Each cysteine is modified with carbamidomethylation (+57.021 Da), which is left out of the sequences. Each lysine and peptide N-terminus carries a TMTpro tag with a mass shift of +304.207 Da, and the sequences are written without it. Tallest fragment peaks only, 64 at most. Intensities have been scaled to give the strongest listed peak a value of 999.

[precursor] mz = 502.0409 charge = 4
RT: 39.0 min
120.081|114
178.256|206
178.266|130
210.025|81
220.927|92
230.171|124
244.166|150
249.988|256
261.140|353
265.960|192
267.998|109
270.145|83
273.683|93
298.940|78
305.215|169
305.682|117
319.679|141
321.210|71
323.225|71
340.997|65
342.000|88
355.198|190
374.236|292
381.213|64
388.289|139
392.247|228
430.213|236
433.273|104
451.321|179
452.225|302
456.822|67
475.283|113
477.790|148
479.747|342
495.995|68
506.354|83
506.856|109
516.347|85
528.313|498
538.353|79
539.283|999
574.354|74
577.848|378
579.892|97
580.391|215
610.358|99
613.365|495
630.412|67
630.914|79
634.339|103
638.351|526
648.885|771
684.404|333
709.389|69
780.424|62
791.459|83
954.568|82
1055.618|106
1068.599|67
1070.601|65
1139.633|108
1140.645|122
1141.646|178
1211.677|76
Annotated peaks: [(954.568, "y5"), (477.790, "y5 2+"), (1055.618, "y6"), (528.313, "y6 2+"), (577.848, "y7 2+"), (613.365, "y8 2+"), (648.885, "y9 2+"), (684.404, "y10 2+"), (392.247, "b1"), (539.283, "b2"), (638.351, "b3"), (709.389, "b4"), (780.424, "b5"), (475.283, "b2-CH4SO"), (574.354, "b3-CH4SO"), (610.358, "a3"), (305.215, "tag ion")]
Peptide: SM[Oxidation]VAAAVTYSKPR
Confidence in the match: confident, 99%
Lower-ranked matches: n/a
Modifications: oxidation on M2
Formula: C76[13C]14H151N19[15N]4O25S
Theoretical neutral mass: 2004.1323 Da
Bond coverage: 8 of 12
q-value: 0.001
Source protein: ATP synthase F(0) complex subunit g, mitochondrial (Atp5mg, Q9CPQ8)
Location: 14-26
Protein's organism: Mus musculus
Observed mass: 2004.134 Da
Cleavage: one end was not made by the enzyme

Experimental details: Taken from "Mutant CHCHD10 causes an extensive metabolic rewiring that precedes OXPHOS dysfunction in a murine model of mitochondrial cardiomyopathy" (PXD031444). The sample analysed here came from Mus musculus. Conditions of this sample: material: heart. The peptides come from proteins digested with trypsin. Peptides were fragmented with HCD and the spectra were recorded on Orbitrap Fusion Lumos.